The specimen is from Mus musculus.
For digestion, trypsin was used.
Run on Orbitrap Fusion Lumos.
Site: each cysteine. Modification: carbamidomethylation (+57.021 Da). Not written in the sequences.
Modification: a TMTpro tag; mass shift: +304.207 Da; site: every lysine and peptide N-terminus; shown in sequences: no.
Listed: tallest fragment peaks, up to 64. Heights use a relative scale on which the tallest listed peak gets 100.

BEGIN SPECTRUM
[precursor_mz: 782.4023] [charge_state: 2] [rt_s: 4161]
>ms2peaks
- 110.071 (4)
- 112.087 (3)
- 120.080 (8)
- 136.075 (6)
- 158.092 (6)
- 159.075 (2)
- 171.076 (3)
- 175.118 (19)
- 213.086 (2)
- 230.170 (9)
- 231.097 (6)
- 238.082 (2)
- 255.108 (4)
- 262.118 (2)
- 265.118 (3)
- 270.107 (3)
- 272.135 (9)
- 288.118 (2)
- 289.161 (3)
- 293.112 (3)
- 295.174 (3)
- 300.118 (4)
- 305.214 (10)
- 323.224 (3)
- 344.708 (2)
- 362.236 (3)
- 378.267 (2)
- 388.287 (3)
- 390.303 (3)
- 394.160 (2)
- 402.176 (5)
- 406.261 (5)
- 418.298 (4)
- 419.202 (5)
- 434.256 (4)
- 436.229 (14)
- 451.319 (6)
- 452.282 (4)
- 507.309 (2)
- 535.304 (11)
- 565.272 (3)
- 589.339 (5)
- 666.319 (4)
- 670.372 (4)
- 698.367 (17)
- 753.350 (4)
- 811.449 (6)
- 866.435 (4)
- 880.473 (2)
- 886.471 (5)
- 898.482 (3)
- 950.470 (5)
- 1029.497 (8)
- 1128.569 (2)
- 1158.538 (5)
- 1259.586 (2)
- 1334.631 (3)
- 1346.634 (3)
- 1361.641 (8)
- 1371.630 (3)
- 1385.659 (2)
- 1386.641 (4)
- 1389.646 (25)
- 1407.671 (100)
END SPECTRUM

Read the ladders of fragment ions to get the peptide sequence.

The precursor, m/z 782.4023 with charge state 2+, has neutral mass 1562.790 Da.

y series, C-terminal residue first, counted from water plus a proton (19.018):
y1 175.118: +156.100 = R
y2 289.161: +114.043 = N
y3 436.229: +147.068 = F
y4 565.272: +129.043 = E
y5 666.319: +101.047 = T
y6 753.350: +87.031 = S
y7 866.435: +113.085 = L/I
y8 1029.497: +163.062 = Y
y9 1158.538: +129.041 = E
Between the last y ion and the whole peptide (MH+): 405.26 = T with the terminal +304.21

For the b series, read from the N-terminus and start from a proton (1.007):
b1 406.261: +405.254 = T with the terminal +304.21
b2 535.304: +129.043 = E
b3 698.367: +163.063 = Y
b4 811.449: +113.082 = L/I
b5 898.482: +87.033 = S
b7 1128.569: +230.087 = possibly E + T (order not shown)
Delta mass, final b ion to full peptide (MH+ minus water): 417.22 = an unresolved gap

The spectrum matches TEYISTEFNR, whose calculated mass is 1562.790 Da. The mass differences alone cannot distinguish L from I.

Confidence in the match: 0.99
Identified fragments: 112.087 = imm R-NH3, 120.080 = imm F, 136.075 = imm Y, 158.092 = y1-NH3, 175.118 = y1, 272.135 = y2-NH3, 289.161 = y2, 305.214 = cleaved tag, 378.267 = a1, 406.261 = b1, 419.202 = y3-NH3, 436.229 = y3, 507.309 = a2, 535.304 = b2, 565.272 = y4, 666.319 = y5, 670.372 = a3, 698.367 = b3, 753.350 = y6, 811.449 = b4, 866.435 = y7, 880.473 = b5-H2O, 898.482 = b5, 1029.497 = y8, 1128.569 = b7, 1158.538 = y9